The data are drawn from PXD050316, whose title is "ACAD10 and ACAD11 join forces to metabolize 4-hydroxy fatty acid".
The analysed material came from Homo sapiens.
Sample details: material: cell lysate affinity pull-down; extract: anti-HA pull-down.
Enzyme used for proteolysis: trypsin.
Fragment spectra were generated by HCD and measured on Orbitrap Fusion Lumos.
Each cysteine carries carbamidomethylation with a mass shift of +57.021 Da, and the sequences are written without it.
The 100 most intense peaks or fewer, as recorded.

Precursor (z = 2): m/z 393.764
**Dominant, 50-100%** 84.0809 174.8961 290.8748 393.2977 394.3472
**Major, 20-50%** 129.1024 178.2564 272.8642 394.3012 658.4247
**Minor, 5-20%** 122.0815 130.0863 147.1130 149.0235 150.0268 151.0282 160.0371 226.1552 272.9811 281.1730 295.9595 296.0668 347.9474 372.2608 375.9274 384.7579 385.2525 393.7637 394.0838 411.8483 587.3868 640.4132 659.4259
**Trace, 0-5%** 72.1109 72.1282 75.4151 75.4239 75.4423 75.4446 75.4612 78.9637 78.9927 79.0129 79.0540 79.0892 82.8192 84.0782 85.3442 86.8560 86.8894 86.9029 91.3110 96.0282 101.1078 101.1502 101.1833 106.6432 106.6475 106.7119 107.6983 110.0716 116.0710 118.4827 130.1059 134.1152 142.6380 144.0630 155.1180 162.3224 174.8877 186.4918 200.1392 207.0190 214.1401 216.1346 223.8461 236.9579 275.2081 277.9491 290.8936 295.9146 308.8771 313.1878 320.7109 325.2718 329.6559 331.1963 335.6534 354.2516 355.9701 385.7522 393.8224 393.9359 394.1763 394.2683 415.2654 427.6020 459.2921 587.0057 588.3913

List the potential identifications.
KASKPKK (strong)

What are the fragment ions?
K-NH3 immonium: 84.0809
y1-H2O: 129.1024
y6: 658.4247
y1: 147.1130
y3: 372.2608
precursor 2+: 393.7637
b6: 640.4132
y1-NH3: 130.0863
y6 iso1: 659.4259
y5: 587.3868
precursor-NH3 2+: 385.2525
precursor-H2O 2+: 384.7579
b2: 200.1392
precursor-NH3 2+ iso1: 385.7522
b4: 415.2654
a1: 101.1078
b6 2+: 320.7109
y1-H2O iso1: 130.1059
y5 iso1: 588.3913
y3-H2O: 354.2516
y2: 275.2081

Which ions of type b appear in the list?
b2, b4 and b6.

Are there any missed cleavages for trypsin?
2 missed, following K1 and K6.

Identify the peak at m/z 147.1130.
m/z 147.1130 corresponds to y1, i.e. the last residue (K), charge 1+.

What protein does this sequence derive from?
Histone H1.0 (H1-0, P07305), residues 122 to 128.